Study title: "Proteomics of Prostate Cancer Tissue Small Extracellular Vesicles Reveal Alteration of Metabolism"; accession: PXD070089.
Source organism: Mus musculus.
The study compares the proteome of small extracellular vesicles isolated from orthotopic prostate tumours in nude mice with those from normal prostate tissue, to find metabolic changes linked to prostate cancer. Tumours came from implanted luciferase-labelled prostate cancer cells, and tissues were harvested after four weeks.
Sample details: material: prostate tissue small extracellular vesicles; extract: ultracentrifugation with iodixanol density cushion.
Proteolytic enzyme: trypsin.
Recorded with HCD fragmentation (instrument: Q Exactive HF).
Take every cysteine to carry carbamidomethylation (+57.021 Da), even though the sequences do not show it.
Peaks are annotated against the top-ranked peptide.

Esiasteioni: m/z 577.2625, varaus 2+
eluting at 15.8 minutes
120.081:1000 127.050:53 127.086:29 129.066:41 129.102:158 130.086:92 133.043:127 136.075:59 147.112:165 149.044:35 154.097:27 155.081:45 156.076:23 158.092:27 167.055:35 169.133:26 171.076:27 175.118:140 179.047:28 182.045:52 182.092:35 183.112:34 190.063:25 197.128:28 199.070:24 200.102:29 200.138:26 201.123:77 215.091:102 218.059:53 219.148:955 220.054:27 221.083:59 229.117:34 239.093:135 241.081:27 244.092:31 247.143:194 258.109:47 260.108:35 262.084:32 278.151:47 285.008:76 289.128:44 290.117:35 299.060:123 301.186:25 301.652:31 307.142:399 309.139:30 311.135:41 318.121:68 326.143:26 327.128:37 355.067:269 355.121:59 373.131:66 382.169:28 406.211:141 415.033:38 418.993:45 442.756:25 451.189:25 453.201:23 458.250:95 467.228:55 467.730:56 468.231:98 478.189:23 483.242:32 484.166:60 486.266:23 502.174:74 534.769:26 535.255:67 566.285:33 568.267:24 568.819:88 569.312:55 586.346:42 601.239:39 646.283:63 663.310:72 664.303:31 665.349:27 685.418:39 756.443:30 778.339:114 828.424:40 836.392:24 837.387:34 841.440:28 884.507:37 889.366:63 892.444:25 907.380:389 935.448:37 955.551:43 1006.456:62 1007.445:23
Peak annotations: 147.112 [y(1)], 307.142 [y(2)], 406.211 [y(3)], 535.255 [y(4)], 663.310 [y(5)], 778.339 [y(6)], 907.380 [y(7)], 1006.456 [y(8)], 247.143 [b(2)], 129.102 [y(1)-H2O], 130.086 [y(1)-NH3], 290.117 [y(2)-NH3], 646.283 [y(5)-NH3], 889.366 [y(7)-H2O], 219.148 [a(2)], 201.123 [internal VE-CO], 229.117 [internal VE], 244.092 [internal DQ], 258.109 [internal QE], 260.108 [internal VC], 355.121 [internal EDQ-H2O], 373.131 [internal EDQ], 502.174 [internal EDQE], 120.081 [immonium F], 133.043 [immonium C(cam)]
Interpretation: FVEDQEVCK (very strong)
Elemental formula: C49H76N12O18S
Theoretical neutral mass: 1152.5121 Da
Matched intensity: 57%
Cleavages seen: 8 of 8
Protein: Albumin (Alb, P07724)
Protein positions: 333-341
Taxon: Mus musculus
Measured neutral mass: 1152.510 Da
Order not fixed by the main ion series: none